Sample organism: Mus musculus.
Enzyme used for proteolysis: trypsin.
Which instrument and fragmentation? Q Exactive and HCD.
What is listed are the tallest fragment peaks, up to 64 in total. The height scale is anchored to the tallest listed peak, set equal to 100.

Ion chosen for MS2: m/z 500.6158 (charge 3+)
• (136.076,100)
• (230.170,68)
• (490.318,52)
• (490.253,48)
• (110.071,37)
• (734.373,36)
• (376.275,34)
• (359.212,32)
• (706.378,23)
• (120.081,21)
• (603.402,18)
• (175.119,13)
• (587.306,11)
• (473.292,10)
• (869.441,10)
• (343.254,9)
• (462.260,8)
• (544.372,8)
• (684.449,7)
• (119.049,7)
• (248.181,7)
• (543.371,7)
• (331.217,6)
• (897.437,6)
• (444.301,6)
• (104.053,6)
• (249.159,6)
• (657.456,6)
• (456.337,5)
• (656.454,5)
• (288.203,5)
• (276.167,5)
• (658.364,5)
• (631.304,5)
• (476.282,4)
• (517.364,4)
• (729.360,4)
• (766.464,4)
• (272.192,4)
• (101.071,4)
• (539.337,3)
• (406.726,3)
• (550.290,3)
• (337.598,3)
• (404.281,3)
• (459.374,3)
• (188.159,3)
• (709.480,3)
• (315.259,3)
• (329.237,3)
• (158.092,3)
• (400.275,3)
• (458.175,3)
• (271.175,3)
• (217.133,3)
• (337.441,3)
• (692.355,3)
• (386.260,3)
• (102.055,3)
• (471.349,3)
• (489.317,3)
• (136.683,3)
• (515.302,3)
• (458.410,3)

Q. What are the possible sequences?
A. [TMT6plex]-EMPFYINK[TMT6plex] (confidence 0.99)

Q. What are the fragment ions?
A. y1 +K[TMT6plex] 376.28, y2 +N 490.32, y3 +I 603.40, y4 +Y 766.46, b1 +[TMT6plex]-E 359.21, b2 +M 490.25, b3 +P 587.31, b4 +F 734.37, b5 +Y 897.44, y2-NH3 473.29, a1 331.22, a2 462.26, a4 706.38, a5 869.44, imm(E) 102.06, imm(M) 104.05, imm(F) 120.08, imm(Y) 136.08, tag ion 230.17